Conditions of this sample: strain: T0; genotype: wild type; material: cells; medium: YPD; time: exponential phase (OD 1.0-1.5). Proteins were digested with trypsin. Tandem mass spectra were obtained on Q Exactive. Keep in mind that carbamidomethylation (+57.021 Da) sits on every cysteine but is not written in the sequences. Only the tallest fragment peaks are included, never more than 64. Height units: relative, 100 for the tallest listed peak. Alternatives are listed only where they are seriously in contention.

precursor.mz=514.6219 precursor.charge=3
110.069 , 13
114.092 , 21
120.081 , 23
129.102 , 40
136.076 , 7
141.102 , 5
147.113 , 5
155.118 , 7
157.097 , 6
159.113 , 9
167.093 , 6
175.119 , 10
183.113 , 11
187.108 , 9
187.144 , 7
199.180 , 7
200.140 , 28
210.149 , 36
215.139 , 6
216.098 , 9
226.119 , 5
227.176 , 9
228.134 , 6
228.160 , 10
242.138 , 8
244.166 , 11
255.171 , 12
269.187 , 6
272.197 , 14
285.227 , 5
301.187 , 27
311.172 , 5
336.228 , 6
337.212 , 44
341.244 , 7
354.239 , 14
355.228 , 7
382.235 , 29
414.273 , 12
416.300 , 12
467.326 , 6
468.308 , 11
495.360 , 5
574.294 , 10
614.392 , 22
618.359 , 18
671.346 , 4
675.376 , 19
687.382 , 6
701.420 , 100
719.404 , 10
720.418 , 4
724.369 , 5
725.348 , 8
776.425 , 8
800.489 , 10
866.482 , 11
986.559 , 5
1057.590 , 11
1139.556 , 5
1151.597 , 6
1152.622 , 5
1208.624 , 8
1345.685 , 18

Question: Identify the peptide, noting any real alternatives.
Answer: GVNTLADAVSVTLGPK
ID confidence: near certain, 99%

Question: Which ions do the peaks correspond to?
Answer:
a_2	129.102
y_1	147.113
b_2	157.097
y_2	244.166
y_3	301.187
y_4	414.273
y_6	614.392
b_7	671.346
y_7	701.420
b_8-18	724.369
b_8-17	725.348
y_8	800.489
y_10	986.559
y_11	1057.590

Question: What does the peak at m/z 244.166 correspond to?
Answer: m/z 244.166 = y_2; the last 2 residues (PK), charge 1+.

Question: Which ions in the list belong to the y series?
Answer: y1, y2, y3, y4, y6, y7, y8, y10 and y11.

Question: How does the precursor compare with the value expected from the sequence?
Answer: Compared with the calculated m/z (514.6226), the error amounts to -1.4 ppm.